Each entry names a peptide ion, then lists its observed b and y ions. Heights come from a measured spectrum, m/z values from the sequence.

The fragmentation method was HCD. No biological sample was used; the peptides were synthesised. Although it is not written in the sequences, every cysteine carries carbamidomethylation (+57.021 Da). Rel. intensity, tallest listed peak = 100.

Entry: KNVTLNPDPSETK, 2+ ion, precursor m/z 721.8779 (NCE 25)
147.113 -- 4 y1, 243.145 -- 4 b2, 248.160 -- 16 y2, 342.214 -- 10 b3, 443.261 -- 4 b4, 556.345 -- 15 b5, 561.288 -- 100 y5, 648.825 -- 2 b12++
657.830 -- 3 y12++, 670.388 -- 13 b6, 676.315 -- 2 y6, 773.368 -- 32 y7, 882.468 -- 72 b8, 887.411 -- 23 y8, 1000.495 -- 9 y9, 1066.553 -- 1 b10
1101.542 -- 18 y10, 1195.595 -- 12 b11, 1200.611 -- 9 y11, 1296.643 -- 3 b12, 1314.654 -- 14 y12

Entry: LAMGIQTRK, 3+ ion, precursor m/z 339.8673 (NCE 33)
147.113 -- 25 y1, 185.128 -- 8 b2, 266.664 -- 2 y4++, 303.214 -- 5 y2, 323.206 -- 3 y5++, 351.716 -- 11 y6++, 373.190 -- 3 b4, 404.262 -- 13 y3
417.237 -- 7 y7++, 532.320 -- 64 y4, 645.404 -- 14 y5, 702.426 -- 100 y6, 833.466 -- 8 y7

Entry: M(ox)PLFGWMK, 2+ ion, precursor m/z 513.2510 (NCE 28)
147.113 -- 36 y1, 245.095 -- 30 b2, 278.153 -- 25 y2, 358.180 -- 32 b3, 439.733 -- 43 y7++, 464.233 -- 8 y3, 505.248 -- 14 b4, 521.254 -- 57 y4
562.269 -- 3 b5, 668.323 -- 100 y5, 748.349 -- 8 b6, 781.407 -- 58 y6, 878.459 -- 66 y7

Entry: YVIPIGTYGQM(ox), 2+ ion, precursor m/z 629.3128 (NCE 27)
166.053 -- 48 y1, 263.139 -- 100 b2, 294.112 -- 6 y2, 351.133 -- 12 y3, 376.223 -- 15 b3, 473.276 -- 9 b4, 514.197 -- 29 y4, 586.360 -- 3 b5
615.244 -- 4 y5, 643.381 -- 3 b6, 672.266 -- 16 y6, 744.429 -- 7 b7, 785.350 -- 4 y7, 882.403 -- 99 y8, 907.492 -- 2 b8, 995.487 -- 8 y9
1092.572 -- 8 b10

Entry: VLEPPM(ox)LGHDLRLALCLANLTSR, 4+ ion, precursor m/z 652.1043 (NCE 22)
213.160 -- 41 b2, 342.202 -- 15 b3, 363.199 -- 2 y3, 476.283 -- 2 y4, 590.326 -- 7 y5, 661.363 -- 2 y6, 723.054 -- 3 y19+++, 750.938 -- 5 y13++
755.405 -- 100 y20+++, 798.419 -- 94 y21+++, 836.114 -- 11 y22+++, 836.466 -- 15 b15++, 916.482 -- 1 b16++

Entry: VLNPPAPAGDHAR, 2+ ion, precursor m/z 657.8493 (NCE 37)
175.119 -- 37 y1, 213.160 -- 34 b2, 327.203 -- 7 b3, 362.180 -- 65 y7++, 383.215 -- 56 y3, 397.699 -- 6 y8++, 446.225 -- 22 y9++, 494.752 -- 92 y10++
555.263 -- 15 y5, 626.300 -- 12 y6, 723.353 -- 94 y7, 794.390 -- 30 y8, 891.443 -- 100 y9, 988.496 -- 70 y10

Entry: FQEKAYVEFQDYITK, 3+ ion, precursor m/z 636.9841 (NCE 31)
147.113 -- 17 y1, 248.160 -- 42 y2, 276.134 -- 43 b2, 361.245 -- 21 y3, 384.200 -- 7 y6++, 405.177 -- 13 b3, 457.735 -- 8 y7++, 498.245 -- 5 b8++
524.308 -- 24 y4, 533.272 -- 5 b4, 571.779 -- 2 b9++, 604.309 -- 20 b5, 639.335 -- 60 y5, 752.888 -- 3 y12++, 767.393 -- 100 y6, 817.409 -- 9 y13++
831.396 -- 2 b13++, 866.441 -- 23 b7, 881.438 -- 2 y14++, 914.462 -- 77 y7, 995.483 -- 30 b8, 1043.504 -- 50 y8, 1142.573 -- 14 y9, 1305.636 -- 5 y10
1376.673 -- 5 y11

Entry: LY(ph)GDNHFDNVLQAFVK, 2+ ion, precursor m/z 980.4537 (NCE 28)
147.113 -- 58 y1, 246.181 -- 79 y2, 357.121 -- 56 b2, 393.250 -- 66 y3, 464.287 -- 100 y4, 529.169 -- 38 b4, 578.708 -- 18 b9++, 592.345 -- 52 y5
628.243 -- 39 b10++, 643.212 -- 21 b5, 684.785 -- 20 b11++, 705.429 -- 54 y6, 716.373 -- 24 y12++, 748.814 -- 53 b12++, 780.271 -- 56 b6, 784.332 -- 87 b13++
802.397 -- 61 y14++, 804.498 -- 19 y7, 907.401 -- 8 b15++, 918.541 -- 27 y8, 923.912 -- 23 y15++, 927.340 -- 32 b7, 1033.568 -- 54 y9, 1042.367 -- 50 b8
1180.636 -- 79 y10, 1255.478 -- 61 b10, 1317.695 -- 31 y11, 1368.562 -- 60 b11, 1431.738 -- 10 y12, 1496.621 -- 44 b12, 1567.658 -- 34 b13, 1714.726 -- 22 b14

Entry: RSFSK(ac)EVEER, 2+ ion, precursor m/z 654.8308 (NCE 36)
175.119 -- 81 y1, 244.140 -- 4 b2, 304.162 -- 100 y2, 324.677 -- 1 b5++, 389.198 -- 7 b6++, 391.209 -- 4 b3, 433.204 -- 6 y3, 478.241 -- 8 b4
532.273 -- 25 y4, 567.775 -- 1 b9++, 648.346 -- 15 b5, 661.315 -- 11 y5, 777.389 -- 55 b6, 831.421 -- 15 y6, 876.457 -- 23 b7, 918.453 -- 17 y7
1005.500 -- 57 b8, 1065.521 -- 21 y8, 1134.543 -- 25 b9, 1152.553 -- 41 y9

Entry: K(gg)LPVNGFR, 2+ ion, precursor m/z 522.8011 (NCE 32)
175.119 -- 5 y1, 345.190 -- 5 y6++, 356.229 -- 22 b2, 379.209 -- 20 y3, 493.252 -- 4 y4, 592.320 -- 3 y5, 689.373 -- 100 y6, 802.457 -- 5 y7

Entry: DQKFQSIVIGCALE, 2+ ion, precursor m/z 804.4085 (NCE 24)
148.060 -- 24 y1, 244.093 -- 22 b2, 261.145 -- 81 y2, 332.182 -- 24 y3, 372.188 -- 11 b3, 473.753 -- 14 b8++, 492.212 -- 16 y4, 519.256 -- 16 b4
530.295 -- 14 b9++, 549.234 -- 92 y5, 558.806 -- 11 b10++, 638.821 -- 16 b11++, 647.315 -- 51 b5, 662.318 -- 100 y6, 674.340 -- 57 b12++, 730.882 -- 27 b13++
734.347 -- 16 b6, 746.895 -- 3 y13++, 761.386 -- 89 y7, 847.431 -- 73 b7, 874.470 -- 5 y8, 946.499 -- 73 b8, 961.502 -- 16 y9, 1059.583 -- 97 b9
1089.561 -- 8 y10, 1116.605 -- 11 b10, 1236.629 -- 5 y11, 1276.635 -- 11 b11, 1347.673 -- 22 b12, 1364.724 -- 5 y12

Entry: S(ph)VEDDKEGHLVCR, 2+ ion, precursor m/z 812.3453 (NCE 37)
175.119 -- 18 y1, 267.074 -- 2 b2, 335.150 -- 27 y2, 371.195 -- 3 y6++, 434.218 -- 27 y3, 435.716 -- 3 y7++, 499.764 -- 25 y8++, 547.302 -- 33 y4
557.277 -- 24 y9++, 614.791 -- 19 y10++, 679.312 -- 18 y11++, 684.361 -- 27 y5, 728.846 -- 6 y12++, 741.382 -- 100 y6, 870.425 -- 80 y7, 998.520 -- 26 y8
1113.547 -- 17 y9, 1228.574 -- 27 y10, 1357.616 -- 11 y11